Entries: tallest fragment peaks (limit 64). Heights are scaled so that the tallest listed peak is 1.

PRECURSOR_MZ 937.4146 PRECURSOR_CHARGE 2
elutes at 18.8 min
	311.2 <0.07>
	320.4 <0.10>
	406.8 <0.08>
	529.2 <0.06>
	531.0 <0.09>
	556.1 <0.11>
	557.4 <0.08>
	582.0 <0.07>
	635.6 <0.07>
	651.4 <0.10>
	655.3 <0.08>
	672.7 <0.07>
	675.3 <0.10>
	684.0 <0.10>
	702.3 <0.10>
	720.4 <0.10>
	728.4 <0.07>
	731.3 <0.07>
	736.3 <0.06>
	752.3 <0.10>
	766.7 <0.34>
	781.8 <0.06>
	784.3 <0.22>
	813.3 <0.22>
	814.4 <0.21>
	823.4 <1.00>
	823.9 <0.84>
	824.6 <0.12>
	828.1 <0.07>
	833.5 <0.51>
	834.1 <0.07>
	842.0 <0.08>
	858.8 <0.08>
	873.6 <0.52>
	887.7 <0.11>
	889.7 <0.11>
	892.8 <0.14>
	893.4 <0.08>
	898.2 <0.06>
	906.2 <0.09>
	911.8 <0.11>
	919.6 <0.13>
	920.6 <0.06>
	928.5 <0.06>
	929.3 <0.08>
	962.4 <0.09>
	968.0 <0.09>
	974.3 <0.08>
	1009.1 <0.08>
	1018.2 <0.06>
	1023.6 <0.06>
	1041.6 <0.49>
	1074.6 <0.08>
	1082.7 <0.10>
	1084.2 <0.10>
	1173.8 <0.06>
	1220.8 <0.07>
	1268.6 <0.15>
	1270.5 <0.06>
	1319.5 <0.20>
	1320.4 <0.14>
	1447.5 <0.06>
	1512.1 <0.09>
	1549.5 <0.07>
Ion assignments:
  651.4 b6-H2O
  736.3 y6
  784.3 b7
  823.4 y15++ or b8-H2O
  833.5 y7
  928.5 parent-H2O++
  962.4 y8
  1023.6 b10-H2O
  1041.6 b10
  1319.5 y12
  1320.4 y12 iso1
  1447.5 y13
Peptide candidates:
#1 VEPTKNDGAEPEEDESK: confident
PTMs: none
Formula: C76H120N20O35
Share of listed intensity explained: 32%
Protein: DUF1279 domain-containing protein (AB1Y20_009836, A0AB34K5K1)
Location: 61-77
Neutral mass: 1872.815 Da

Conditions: The analysed material came from Prymnesium parvum. Conditions of this sample: strain: 12B1; material: lyophilized cell pellet; extract: tryptic peptides (urea/SDS lysate). Protein cleavage by trypsin. Instrument and fragmentation method: Orbitrap Fusion, CID. Low-resolution MS/MS; allow 0.5 m/z on fragment masses.